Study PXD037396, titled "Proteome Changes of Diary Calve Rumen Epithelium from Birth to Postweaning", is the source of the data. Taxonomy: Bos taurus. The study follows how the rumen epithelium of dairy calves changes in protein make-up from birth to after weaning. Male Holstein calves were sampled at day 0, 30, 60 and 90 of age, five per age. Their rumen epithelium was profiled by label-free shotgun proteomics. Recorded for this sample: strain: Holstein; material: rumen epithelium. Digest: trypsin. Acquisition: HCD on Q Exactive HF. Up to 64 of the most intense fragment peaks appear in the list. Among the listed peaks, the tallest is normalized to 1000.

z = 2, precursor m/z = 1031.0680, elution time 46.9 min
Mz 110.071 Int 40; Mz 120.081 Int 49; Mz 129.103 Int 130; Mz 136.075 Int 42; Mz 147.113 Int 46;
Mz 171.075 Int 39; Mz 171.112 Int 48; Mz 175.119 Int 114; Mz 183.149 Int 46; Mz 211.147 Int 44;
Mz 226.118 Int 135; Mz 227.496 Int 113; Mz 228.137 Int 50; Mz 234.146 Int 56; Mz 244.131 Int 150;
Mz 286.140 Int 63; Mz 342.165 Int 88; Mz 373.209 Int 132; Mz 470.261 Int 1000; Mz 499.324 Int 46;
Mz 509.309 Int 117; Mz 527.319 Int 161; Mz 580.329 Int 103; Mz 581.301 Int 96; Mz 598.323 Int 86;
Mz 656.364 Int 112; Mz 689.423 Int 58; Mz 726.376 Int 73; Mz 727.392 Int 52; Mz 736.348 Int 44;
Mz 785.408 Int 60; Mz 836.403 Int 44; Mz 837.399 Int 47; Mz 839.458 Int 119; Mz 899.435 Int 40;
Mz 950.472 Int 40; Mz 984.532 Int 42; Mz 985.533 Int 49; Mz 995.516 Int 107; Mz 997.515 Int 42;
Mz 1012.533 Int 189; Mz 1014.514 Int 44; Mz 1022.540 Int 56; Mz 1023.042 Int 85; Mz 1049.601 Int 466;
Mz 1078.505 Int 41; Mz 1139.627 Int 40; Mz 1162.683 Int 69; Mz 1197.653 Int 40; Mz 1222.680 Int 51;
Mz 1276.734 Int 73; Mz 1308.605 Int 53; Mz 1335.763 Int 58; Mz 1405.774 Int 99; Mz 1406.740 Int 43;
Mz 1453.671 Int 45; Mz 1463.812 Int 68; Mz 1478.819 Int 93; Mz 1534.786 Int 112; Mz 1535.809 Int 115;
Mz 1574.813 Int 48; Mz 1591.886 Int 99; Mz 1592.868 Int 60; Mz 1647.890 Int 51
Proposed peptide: GLDKLEENLPILQQPPEK, 0.99
Modifications: none | Theoretical neutral mass: 2060.1154 Da | Share of listed intensity explained: 73% | Backbone bonds with an ion: 14 of 17 | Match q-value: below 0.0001 | Source protein: Perilipin (PLIN3, Q3SX32) | Residues: 99-116 | Protein's organism: Bos taurus
Explained peaks: 470.261 -> y4, 1049.601 -> y9, 1012.533 -> b9, 527.319 -> b5, 244.131 -> internal DK, 226.118 -> internal QP, 373.209 -> y3, 129.103 -> y1-H2O, 839.458 -> y7, 509.309 -> b5-H2O, 1534.786 -> y13, 656.364 -> b6, 995.516 -> b9-NH3, 1405.774 -> y12, 1591.886 -> b14, 581.301 -> y5-NH3, 598.323 -> y5, 1023.042 -> precursor-NH3^2 13C, 726.376 -> y6, 1276.734 -> y11, 1162.683 -> y10, 1463.812 -> b13, 286.140 -> b3, 785.408 -> b7, 1335.763 -> b12, 1022.540 -> precursor-NH3^2, 1222.680 -> b11, 1647.890 -> y14, 228.137 -> internal NL, 985.533 -> a9 13C, 171.112 -> b2, 1574.813 -> b14-NH3, 499.324 -> a5, 147.113 -> y1, 984.532 -> a9, 899.435 -> b8